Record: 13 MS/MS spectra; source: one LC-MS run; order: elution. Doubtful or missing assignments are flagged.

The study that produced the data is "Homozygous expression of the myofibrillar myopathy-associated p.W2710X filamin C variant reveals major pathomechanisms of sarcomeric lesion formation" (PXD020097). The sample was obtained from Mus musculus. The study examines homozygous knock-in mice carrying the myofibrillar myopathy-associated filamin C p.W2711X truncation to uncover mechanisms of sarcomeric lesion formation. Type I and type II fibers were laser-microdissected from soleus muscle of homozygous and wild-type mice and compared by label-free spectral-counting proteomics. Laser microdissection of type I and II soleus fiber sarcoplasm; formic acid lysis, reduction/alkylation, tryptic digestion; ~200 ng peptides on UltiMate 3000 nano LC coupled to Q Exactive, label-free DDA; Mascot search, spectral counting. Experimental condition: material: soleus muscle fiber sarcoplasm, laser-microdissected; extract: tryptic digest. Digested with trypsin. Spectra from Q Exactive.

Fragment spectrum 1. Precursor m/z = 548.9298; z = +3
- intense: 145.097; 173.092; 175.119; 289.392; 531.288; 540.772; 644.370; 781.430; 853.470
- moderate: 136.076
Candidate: TAGSTSC[Carbamidomethyl]QAHLQVER - highly likely, 90%
Elemental formula: C65H109N23O25S
From protein: Titin (Ttn, A2ASS6)
Residues the ladder does not order: T1-A2, G3-A9, Q12-E14
Annotated peaks:
  175.12 y1
  531.29 y4
  644.37 y5
  781.43 y6
  173.09 b2
  145.10 a2

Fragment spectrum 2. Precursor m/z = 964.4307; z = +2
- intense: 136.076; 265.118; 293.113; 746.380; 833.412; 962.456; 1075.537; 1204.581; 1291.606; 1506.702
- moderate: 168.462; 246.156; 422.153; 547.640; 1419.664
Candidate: YEESQSELESSQK[Formyl]EAR - highly likely, 90%
Elemental formula: C78H122N22O35
Residues the ladder does not order: Y1-E2, S11-E14, A15-R16
Annotated peaks:
  246.16 y2
  746.38 y6
  833.41 y7
  962.46 y8
  1075.54 y9
  1204.58 y10
  1291.61 y11
  1419.66 y12
  1506.70 y13
  293.11 b2
  422.15 b3
  265.12 a2
  136.08 imm. Y

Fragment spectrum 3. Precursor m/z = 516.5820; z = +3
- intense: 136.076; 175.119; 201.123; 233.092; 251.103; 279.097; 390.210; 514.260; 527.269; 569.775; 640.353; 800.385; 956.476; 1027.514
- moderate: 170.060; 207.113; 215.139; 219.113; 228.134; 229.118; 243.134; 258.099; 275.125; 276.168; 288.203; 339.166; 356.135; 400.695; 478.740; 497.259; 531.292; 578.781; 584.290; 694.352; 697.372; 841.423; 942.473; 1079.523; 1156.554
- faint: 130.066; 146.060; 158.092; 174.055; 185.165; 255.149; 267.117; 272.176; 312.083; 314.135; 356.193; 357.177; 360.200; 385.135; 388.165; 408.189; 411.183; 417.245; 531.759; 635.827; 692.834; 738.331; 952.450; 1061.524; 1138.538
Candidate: YDIEAK[Formyl]C[Carbamidomethyl]LHNTR - highly likely, 90%
Elemental formula: C65H102N20O22S
From protein: Troponin I, slow skeletal muscle (Tnni1, Q9WUZ5)
Residues the ladder does not order: none
Annotated peaks:
  175.12 y1
  276.17 y2
  390.21 y3
  527.27 y4
  640.35 y5
  800.39 y6
  400.70 y6++
  956.48 y7
  478.74 y7++
  1027.51 y8
  514.26 y8++
  1156.55 y9
  578.78 y9++
  692.83 y11++
  279.10 b2
  158.09 y1-NH3
  1138.54 y9-H2O
  569.78 y9-H2O++
  251.10 a2
  201.12 DI-CO internal
  215.14 IE-CO internal
  228.13 AK[Formyl] internal
  229.12 DI internal
  243.13 IE internal
  339.17 EAK[Formyl]-H2O internal
  357.18 EAK[Formyl] internal
  388.17 AK[Formyl]C[Carbamidomethyl] internal
  411.18 C[Carbamidomethyl]LH internal
  136.08 imm. Y

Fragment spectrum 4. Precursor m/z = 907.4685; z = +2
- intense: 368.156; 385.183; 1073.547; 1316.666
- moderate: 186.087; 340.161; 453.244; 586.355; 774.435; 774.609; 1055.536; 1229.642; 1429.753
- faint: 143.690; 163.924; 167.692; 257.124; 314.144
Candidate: NAAGAISK[Formyl]PSDSTGPITAK - highly likely, 90%
Elemental formula: C76H128N22O29
From protein: Titin (Ttn, A2ASS6)
Residues the ladder does not order: N1-A2, P9-D11, S12-T13, G14-K19
Annotated peaks:
  586.36 y6
  774.44 y8
  1073.55 y11
  1229.64 y12
  1316.67 y13
  1429.75 y14
  186.09 b2
  257.12 b3
  314.14 b4
  385.18 b5
  1055.54 y11-H2O
  368.16 b5-NH3

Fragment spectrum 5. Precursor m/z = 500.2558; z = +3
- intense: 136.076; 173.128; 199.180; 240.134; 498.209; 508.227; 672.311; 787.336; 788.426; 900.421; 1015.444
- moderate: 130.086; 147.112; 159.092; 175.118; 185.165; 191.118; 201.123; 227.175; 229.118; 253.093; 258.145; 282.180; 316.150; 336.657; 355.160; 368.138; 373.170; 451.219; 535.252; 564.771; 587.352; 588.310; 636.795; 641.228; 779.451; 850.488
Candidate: LLGSLDIDHN[Ammonia-loss]QYK - about even, 50%; else LLGSLDIDHNQ[Ammonia-loss]YK - less likely, 20%; else anything else - less likely, 30%
These differ only in where the modification sits.
Annotated peaks for the leading candidate:
  147.11 y1
  535.25 y4
  672.31 y5
  336.66 y5++
  787.34 y6
  900.42 y7
  1015.44 y8
  508.23 y8++
  564.77 y9++
  636.80 y11++
  227.18 b2
  130.09 y1-NH3
  199.18 a2
  173.13 SL-CO internal
  201.12 SL internal
  229.12 LD internal
  240.13 LGS-H2O internal
  253.09 DH internal
  258.15 LGS internal
  316.15 SLD internal
  373.17 GSLD internal
  136.08 imm. Y

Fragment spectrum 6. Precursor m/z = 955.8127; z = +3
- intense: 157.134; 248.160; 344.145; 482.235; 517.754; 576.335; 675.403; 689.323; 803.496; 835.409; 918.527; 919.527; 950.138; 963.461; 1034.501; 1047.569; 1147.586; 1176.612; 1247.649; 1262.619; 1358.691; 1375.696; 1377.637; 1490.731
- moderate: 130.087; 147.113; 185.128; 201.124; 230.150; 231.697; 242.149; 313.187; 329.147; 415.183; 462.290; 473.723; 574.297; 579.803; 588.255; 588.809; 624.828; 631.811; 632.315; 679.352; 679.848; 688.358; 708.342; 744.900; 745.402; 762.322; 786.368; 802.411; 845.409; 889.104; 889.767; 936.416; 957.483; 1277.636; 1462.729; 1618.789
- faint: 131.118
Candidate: ALQEAH[Carbamidomethyl]QQALDDLQAEEDKVNTLTK - about even, 60%; else ALQE[Carbamidomethyl]AHQQALDDLQAEEDKVNTLTK - less likely, 15%; else anything else - less likely, 25%
These differ only in where the modification sits.
Annotated peaks for the leading candidate:
  147.11 y1
  248.16 y2
  462.29 y4
  576.34 y5
  675.40 y6
  803.50 y7
  918.53 y8
  1047.57 y9
  1176.61 y10
  588.81 y10++
  1247.65 y11
  1375.70 y12
  688.36 y12++
  744.90 y13++
  802.41 y14++
  185.13 b2
  313.19 b3
  835.41 b7
  963.46 b8
  482.24 b8++
  1034.50 b9
  517.75 b9++
  1147.59 b10
  574.30 b10++
  1262.62 b11
  631.81 b11++
  1377.64 b12
  689.32 b12++
  1490.73 b13
  1618.79 b14
  845.41 b15++
  130.09 y1-NH3
  230.15 y2-H2O
  579.80 y10-H2O++
  1358.69 y12-NH3
  679.35 y12-H2O++
  679.85 y12-NH3++
  473.72 b8-NH3++
  157.13 a2
  1462.73 a13
  950.14 parent-NH3+++
  242.15 LQ internal
  329.15 QEA internal
  344.15 LDD internal
  415.18 ALDD internal
  632.32 b11++ M+1
  745.40 y13++ M+1
  919.53 y8 M+1

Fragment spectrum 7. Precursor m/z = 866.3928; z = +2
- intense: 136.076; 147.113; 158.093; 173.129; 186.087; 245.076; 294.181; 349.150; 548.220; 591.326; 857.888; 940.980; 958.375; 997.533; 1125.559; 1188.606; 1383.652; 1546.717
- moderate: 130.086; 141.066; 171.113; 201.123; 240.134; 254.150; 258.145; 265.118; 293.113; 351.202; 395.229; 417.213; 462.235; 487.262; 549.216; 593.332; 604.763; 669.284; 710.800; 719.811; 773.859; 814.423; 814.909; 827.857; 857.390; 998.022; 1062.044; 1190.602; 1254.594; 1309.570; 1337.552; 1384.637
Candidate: NAYEESLEHLETFK + a sodium ion in place of a proton (+21.982 Da) (site open) - highly likely, 90%
Annotated peaks:
  147.11 y1
  294.18 y2
  395.23 y3
  1125.56 y9
  1254.59 y10
  1383.65 y11
  1546.72 y12
  773.86 y12++
  186.09 b2
  349.15 b3
  958.38 b8
  548.22 b9++
  604.76 b10++
  1337.55 b11
  669.28 b11++
  719.81 b12++
  130.09 y1-NH3
  710.80 b12-H2O++
  158.09 a2
  1309.57 a11
  857.39 parent-H2O++
  857.89 parent-NH3++
  173.13 SL-CO internal
  201.12 SL internal
  265.12 LE[Cation:Na] internal
  293.11 YE internal
  136.08 imm. Y

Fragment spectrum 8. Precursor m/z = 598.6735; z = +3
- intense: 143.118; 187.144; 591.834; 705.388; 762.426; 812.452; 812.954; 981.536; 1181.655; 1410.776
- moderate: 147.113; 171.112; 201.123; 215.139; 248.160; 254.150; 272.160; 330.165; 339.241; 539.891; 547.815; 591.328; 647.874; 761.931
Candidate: GITIDISLWK[Trimethyl]FETTK - highly likely, 85%; else anything else - less likely, 15%
Elemental formula: C85H136N18O24
From protein: Elongation factor 1-alpha 2 (Eef1a2, P62631)
Residues the ladder does not order: G1-I2, W9-T13
Annotated peaks:
  147.11 y1
  248.16 y2
  981.54 y7
  547.82 y8++
  1181.66 y9
  591.33 y9++
  647.87 y10++
  705.39 y11++
  761.93 y12++
  812.45 y13++
  171.11 b2
  272.16 b3
  254.15 b3-H2O
  143.12 a2
  187.14 IT-CO internal
  201.12 IS internal
  215.14 IT internal
  330.17 TID internal
  762.43 y12++ M+1
  812.95 y13++ M+1

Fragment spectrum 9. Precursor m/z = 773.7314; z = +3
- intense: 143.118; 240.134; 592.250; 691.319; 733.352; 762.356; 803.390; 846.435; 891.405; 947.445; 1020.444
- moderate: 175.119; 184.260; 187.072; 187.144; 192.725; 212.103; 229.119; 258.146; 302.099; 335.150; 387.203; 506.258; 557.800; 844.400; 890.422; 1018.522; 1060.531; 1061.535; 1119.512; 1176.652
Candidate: [Carbamidomethyl]-ISFVDNIATLQLGSPEASQSGK - about even, 40%; else anything else - about even, 60%
Annotated peaks:
  506.26 y5
  803.39 y8
  890.42 y9
  947.45 y10
  1060.53 y11
  258.15 b2
  733.35 b6
  846.44 b7
  1018.52 b9
  240.13 b2-H2O
  387.20 b3-H2O
  143.12 a1

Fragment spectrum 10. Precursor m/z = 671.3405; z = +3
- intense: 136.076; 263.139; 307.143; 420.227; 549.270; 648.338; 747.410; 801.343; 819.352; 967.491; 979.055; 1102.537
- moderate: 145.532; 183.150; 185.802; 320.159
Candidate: PIYDGGSEILGYVVEIC[Carbamidomethyl]K - highly likely, 90%
Elemental formula: C91H142N20O29S
From protein: Titin (Ttn, A2ASS6)
Residues the ladder does not order: P1-E8, C17-K18
Annotated peaks:
  307.14 y2
  420.23 y3
  549.27 y4
  648.34 y5
  747.41 y6
  967.49 y8
  819.35 b8
  1102.54 b11
  801.34 b8-H2O
  183.15 a2
  263.14 YV internal
  320.16 GYV internal
  136.08 imm. Y

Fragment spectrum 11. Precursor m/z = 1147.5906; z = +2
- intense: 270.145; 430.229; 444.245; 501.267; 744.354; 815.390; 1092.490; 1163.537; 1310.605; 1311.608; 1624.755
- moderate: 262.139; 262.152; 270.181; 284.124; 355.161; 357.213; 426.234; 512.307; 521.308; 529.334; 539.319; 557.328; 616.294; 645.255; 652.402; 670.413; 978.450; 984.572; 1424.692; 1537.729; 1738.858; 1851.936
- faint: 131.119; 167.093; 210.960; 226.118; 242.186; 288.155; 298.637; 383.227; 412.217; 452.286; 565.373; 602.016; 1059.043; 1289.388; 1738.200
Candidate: SSLK[Formyl]LLSNLFANYAGADAPADK - highly likely, 90%
Elemental formula: C102H160N26O34
From protein: Myosin-7 (Myh7, Q91Z83)
Residues the ladder does not order: S1-L3, N8-L9, G15-A16, P19-A20, D21-K22
Annotated peaks:
  262.14 y2
  430.23 y4
  501.27 y5
  616.29 y6
  744.35 y8
  815.39 y9
  978.45 y10
  1092.49 y11
  1163.54 y12
  1310.61 y13
  1537.73 y15
  1624.76 y16
  288.16 b3
  444.25 b4
  557.33 b5
  670.41 b6
  984.57 b9
  412.22 y4-H2O
  270.15 b3-H2O
  426.23 b4-H2O
  539.32 b5-H2O
  652.40 b6-H2O
  529.33 a5
  242.19 LK[Formyl]-CO internal
  270.18 LK[Formyl] internal
  284.12 DAP internal
  355.16 ADAP internal
  357.21 SLK[Formyl] internal
  1311.61 y13 M+1

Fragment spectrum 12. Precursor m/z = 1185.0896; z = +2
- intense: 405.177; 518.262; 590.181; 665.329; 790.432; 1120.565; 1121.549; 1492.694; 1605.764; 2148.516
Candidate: AAFDIFVLGAEDGC[Carbamidomethyl]ISTK[Formyl]ELGK - less likely, 30%; else anything else - more likely than not, 70%
Annotated peaks:
  790.43 y7
  1120.57 y10
  1492.69 y14
  1605.76 y15
  405.18 b4
  518.26 b5
  665.33 b6

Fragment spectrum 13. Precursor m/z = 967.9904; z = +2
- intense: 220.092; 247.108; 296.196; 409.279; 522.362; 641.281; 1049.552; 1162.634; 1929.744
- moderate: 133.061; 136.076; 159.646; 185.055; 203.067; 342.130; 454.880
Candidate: IPVVLPEDEGIYTAFASN - highly likely, 90%
Elemental formula: C89H135N19O29
From protein: Titin (Ttn, A2ASS6)
Residues the ladder does not order: I1-V4, P6-G10, Y12-A16
Annotated peaks:
  133.06 y1
  220.09 y2
  409.28 b4
  522.36 b5
  1049.55 b10
  1162.63 b11
  203.07 y2-NH3
  296.20 PVV internal
  342.13 PED internal
  641.28 PEDEGI internal
  136.08 imm. Y